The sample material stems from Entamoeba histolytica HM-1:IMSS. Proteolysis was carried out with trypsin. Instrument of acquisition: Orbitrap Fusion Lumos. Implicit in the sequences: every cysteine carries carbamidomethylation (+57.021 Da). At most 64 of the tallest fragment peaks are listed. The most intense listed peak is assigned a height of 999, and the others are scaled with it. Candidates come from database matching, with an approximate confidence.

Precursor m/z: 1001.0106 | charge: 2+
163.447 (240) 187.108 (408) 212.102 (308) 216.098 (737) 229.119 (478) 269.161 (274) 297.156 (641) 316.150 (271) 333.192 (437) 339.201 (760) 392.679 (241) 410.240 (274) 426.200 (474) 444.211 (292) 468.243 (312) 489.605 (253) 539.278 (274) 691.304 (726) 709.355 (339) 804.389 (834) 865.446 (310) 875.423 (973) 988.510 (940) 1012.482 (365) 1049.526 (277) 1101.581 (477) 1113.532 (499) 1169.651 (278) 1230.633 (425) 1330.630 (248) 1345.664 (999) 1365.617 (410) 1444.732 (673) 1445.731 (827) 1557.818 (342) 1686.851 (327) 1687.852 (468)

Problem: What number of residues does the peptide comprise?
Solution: The peptide has 18 residues.

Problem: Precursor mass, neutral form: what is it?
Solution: 2000.007 Da, the result of (m/z minus 1.00728) times 2.

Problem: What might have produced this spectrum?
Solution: GASVEIVDEILALDNEWK (99%)

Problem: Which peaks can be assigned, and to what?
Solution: SV internal at 187.108, b3 at 216.098, b4-H2O at 297.156, SVE internal at 316.150, y2 at 333.192, b5-H2O at 426.200, b5 at 444.211, b6-H2O at 539.278, y5 at 691.304, y6 at 804.389, y7 at 875.423, y8 at 988.510, y10 at 1230.633, y11 at 1345.664, y12 at 1444.732, y12 isotope at 1445.731, y13 at 1557.818, y14 at 1686.851, y14 isotope at 1687.852
Probably mixed in: LDASGDFFGLENVPLQAITM(+15.99)GVGSIM(+15.99)SAK, 3+, precursor 1000.83. Ions: b2 at 229.119, y7 at 709.355, y9 at 865.446, y10 at 1012.482, y11 at 1113.532